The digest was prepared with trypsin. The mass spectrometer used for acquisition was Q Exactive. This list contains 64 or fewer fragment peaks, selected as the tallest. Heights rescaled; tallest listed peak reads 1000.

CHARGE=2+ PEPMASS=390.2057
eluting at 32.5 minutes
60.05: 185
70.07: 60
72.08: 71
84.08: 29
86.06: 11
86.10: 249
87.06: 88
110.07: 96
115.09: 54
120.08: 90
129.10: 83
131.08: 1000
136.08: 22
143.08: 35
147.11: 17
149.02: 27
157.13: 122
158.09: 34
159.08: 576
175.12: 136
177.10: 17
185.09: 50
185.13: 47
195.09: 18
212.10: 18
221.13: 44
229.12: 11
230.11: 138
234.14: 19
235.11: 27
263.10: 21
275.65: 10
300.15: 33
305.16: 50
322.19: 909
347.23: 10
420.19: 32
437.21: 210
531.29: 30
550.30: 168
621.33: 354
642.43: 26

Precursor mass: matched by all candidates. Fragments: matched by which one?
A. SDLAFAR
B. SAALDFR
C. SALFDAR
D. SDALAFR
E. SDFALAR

B, sequence SAALDFR. The number of matched b and y ions is 1 for A, 8 for B, 3 for C, 2 for D and 1 for E.

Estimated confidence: 0.99
Annotated peaks: 60.05 [a1], 86.10 [Imm-L/I], 115.09 [internal AA-CO], 120.08 [Imm-F], 131.08 [a2], 143.08 [internal AA], 157.13 [internal AL-CO], 158.09 [y1-NH3], 159.08 [b2], 175.12 [y1], 185.13 [internal AL], 212.10 [b3-H2O], 229.12 [internal LD], 230.11 [b3], 235.11 [internal DF-CO], 263.10 [internal DF], 275.65 [y4 2+], 300.15 [internal ALD], 305.16 [y2-NH3], 322.19 [y2], 420.19 [y3-NH3], 437.21 [y3], 550.30 [y4], 621.33 [y5]